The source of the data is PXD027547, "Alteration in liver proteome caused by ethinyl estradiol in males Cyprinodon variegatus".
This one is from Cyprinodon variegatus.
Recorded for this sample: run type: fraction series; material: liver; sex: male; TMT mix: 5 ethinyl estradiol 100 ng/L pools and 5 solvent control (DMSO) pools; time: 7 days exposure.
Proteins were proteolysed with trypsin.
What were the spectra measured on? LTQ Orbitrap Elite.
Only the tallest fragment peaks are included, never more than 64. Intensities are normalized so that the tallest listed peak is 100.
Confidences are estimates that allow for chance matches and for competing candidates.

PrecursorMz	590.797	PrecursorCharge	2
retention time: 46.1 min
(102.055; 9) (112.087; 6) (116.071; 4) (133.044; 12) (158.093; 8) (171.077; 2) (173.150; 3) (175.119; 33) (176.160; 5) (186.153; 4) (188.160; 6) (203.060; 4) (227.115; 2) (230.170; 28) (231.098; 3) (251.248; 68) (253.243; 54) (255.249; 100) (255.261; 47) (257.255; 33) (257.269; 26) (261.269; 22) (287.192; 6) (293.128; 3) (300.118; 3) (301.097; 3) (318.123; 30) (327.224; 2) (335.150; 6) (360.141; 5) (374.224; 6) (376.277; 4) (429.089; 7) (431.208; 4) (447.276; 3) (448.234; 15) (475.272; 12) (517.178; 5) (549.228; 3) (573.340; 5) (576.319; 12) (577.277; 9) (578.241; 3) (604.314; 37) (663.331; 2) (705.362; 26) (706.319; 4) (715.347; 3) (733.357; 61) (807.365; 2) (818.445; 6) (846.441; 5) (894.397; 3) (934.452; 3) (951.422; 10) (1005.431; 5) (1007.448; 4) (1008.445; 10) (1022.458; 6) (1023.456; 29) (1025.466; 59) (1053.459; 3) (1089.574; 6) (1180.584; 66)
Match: [TMT6plex]-GSTEEIC[Carbamidomethyl]R - 0.99
PTMs: a TMT 6/10/11-plex tag on the N-terminus and carbamidomethylation on C7
Calculated monoisotopic mass: 1179.5757 Da
Intensity explained: 43%
Source protein: Eukaryotic translation initiation factor 3 subunit C (EIF3C, A0A3Q2DS51)
Position in protein: 495-502
Organism: Cyprinodon variegatus
Precursor neutral mass: 1179.579 Da
Residues the ladder does not order: none
Identified fragments: imm E (102.06) | imm R-NH3 (112.09) | imm C(cam) (133.04) | y1-NH3+ (158.09) | y1+ (175.12) | cleaved tag (230.17) | b1+ (287.19) | y2-NH3+ (318.12) | y2+ (335.15) | internal TEE (360.14) | b2+ (374.22) | y3-NH3+ (431.21) | a3+ (447.28) | y3+ (448.23) | b3+ (475.27) | a4+ (576.32) | y4+ (577.28) | b4+ (604.31) | a5+ (705.36) | y5+ (706.32) | b5-H2O+ (715.35) | b5+ (733.36) | y6+ (807.37) | a6+ (818.45) | b6+ (846.44) | y7+ (894.40) | prec+ (1180.58)